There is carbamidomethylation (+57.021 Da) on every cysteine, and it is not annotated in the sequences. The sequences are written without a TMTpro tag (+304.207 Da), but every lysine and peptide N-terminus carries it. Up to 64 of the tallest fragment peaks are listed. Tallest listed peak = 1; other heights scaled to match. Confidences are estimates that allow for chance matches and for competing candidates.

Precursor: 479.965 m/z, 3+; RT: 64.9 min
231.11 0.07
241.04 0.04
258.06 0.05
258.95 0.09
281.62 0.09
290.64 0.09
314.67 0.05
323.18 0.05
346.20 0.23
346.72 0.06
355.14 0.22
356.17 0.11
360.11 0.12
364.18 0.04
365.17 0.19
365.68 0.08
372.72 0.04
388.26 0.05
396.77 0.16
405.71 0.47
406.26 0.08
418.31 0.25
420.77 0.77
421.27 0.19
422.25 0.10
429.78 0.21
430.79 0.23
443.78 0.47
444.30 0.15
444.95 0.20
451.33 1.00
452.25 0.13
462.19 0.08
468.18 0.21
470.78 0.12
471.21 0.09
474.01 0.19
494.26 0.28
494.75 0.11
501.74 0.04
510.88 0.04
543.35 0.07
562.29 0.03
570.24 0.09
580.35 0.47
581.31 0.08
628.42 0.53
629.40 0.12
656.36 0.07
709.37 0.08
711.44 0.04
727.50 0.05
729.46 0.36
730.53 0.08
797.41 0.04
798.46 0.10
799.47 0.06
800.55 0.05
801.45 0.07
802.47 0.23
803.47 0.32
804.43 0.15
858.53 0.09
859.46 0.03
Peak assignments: 451.33 -> y1 +K, 580.35 -> y2 +E, 290.64 -> y2²⁺, 709.37 -> y3 +E, 405.71 -> y4²⁺ +T, 462.19 -> y5²⁺ +I, 510.88 -> y6²⁺ +P, 418.31 -> b1 +I, 628.42 -> b3 +PI, 729.46 -> b4 +T, 365.17 -> b4²⁺, 858.53 -> b5 +E, 429.78 -> b5²⁺, 494.26 -> b6²⁺ +E, 562.29 -> y2-H2O, 711.44 -> b4-H2O, 420.77 -> b5-H2O²⁺, 474.01 -> p-H2O³⁺, 452.25 -> y1+i, 581.31 -> y2+i, 629.40 -> b3+i, 730.53 -> b4+i, 859.46 -> b5+i
Best candidate: IPITEEK (secure, 99%)
Mods: only the fixed ones
Calculated monoisotopic mass: 1436.8736 Da
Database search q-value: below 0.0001
Precursor neutral mass: 1436.873 Da

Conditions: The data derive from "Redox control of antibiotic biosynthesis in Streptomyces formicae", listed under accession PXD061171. The sample was sourced from Streptomyces formicae. Conditions of this sample: material: whole-cell biomass; medium: SFM agar; time: 5 days growth. Cleavage enzyme: trypsin. MS/MS on Orbitrap Eclipse, fragmentation by CID. MS2 resolution: low (0.5 m/z tolerance).